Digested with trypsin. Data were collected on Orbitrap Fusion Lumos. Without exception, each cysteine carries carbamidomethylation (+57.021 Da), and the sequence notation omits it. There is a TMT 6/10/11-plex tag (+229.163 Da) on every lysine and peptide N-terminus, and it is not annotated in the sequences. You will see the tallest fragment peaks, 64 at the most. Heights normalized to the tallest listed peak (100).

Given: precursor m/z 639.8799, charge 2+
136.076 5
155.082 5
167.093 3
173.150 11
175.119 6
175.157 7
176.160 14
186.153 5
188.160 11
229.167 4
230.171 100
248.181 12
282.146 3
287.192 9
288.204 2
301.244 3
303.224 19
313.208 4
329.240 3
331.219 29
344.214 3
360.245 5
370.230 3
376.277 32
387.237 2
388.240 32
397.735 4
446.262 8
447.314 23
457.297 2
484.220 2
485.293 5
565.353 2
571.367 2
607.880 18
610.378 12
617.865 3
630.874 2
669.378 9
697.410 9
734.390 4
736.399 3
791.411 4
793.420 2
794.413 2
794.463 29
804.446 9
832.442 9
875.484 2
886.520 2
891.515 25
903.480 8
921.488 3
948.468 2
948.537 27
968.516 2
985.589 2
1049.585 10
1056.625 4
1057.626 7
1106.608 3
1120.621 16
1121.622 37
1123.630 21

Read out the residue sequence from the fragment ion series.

The 2+ precursor at m/z 639.8799 corresponds to a neutral mass of 1277.745 Da.

Series: y; read from: C-terminus; start: water plus a proton (19.018):
y1 376.277: +357.259 = K(+229.16)
y2 447.314: +71.037 = A
y3 610.378: +163.064 = Y
y4 697.410: +87.032 = S
y5 794.463: +97.053 = P
y6 891.515: +97.052 = P
y7 948.537: +57.022 = G
The last y ion falls 330.22 short of MH+, which corresponds to T with the terminal +229.16

Series: b; read from: N-terminus; start: a proton (1.007):
b1 331.219: +330.212 = T with the terminal +229.16
b2 388.240: +57.021 = G
b3 485.293: +97.053 = P
b5 669.378: +184.085 = a gap that could be P + S
b6 832.442: +163.064 = Y
b7 903.480: +71.038 = A
Whole peptide (MH+, less water) minus the last b ion: 357.26 = K(+229.16)

Sequence matched: TGPPSYAK (theoretical mass 1277.739 Da).

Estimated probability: 99%
Matched peaks: [(136.076, "immonium Y"), (155.082, "int(GP)"), (230.171, "intact tag"), (282.146, "int(PPS)"), (303.224, "a1"), (331.219, "b1"), (360.245, "a2"), (370.230, "b2-H2O"), (376.277, "y1"), (388.240, "b2"), (397.735, "y5++"), (446.262, "y6++"), (447.314, "y2"), (457.297, "a3"), (485.293, "b3"), (610.378, "y3"), (630.874, "precursor-H2O++"), (669.378, "b5"), (697.410, "y4"), (794.463, "y5"), (804.446, "a6"), (832.442, "b6"), (875.484, "a7"), (891.515, "y6"), (903.480, "b7"), (948.537, "y7")]